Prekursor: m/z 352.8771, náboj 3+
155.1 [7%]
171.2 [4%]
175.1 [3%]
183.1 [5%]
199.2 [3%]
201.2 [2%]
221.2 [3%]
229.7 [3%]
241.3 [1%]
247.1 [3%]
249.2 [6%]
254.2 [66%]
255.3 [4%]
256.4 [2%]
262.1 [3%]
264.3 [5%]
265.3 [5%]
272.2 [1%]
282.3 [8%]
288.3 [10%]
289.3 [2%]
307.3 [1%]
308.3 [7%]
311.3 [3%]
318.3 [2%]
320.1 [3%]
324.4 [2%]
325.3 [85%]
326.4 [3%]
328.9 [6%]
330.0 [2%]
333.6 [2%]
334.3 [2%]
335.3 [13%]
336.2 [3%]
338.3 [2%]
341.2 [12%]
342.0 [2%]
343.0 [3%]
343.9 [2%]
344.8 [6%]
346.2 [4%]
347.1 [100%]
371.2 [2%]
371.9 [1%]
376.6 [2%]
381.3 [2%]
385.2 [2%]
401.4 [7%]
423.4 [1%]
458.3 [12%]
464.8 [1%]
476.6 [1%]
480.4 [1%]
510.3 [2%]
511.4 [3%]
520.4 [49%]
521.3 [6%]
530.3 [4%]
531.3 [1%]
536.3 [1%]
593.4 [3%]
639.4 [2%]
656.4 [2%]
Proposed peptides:
  QRIEELIR | 0.98
Modified residues: none; Elemental formula: C45H81N15O14; Bonds covered: 4 of 7; Taxon: Leishmania infantum; Observed mass: 1055.609 Da; Order not shown by the fragments: Q1-E4
Explained peaks:
- 175.1: y1
- 288.3: y2
- 401.4: y3
- 530.3: y4
- 347.1: prec-H2O(3+)
- 531.3: y4+i

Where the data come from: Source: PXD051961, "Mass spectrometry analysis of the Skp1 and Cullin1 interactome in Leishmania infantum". Material from Leishmania infantum was analysed. Sample conditions: material: promastigote cells; genotype: 3xmyc-mCherry::CUL1 tagged; treatment: anti-myc pull-down, bait CUL1; extract: anti-myc immunoprecipitate, on-bead tryptic digest. Peptides were generated by digestion with trypsin. The instrument was LTQ Orbitrap Velos, and the fragmentation method was CID. Fragment m/z values are accurate only to about 0.5.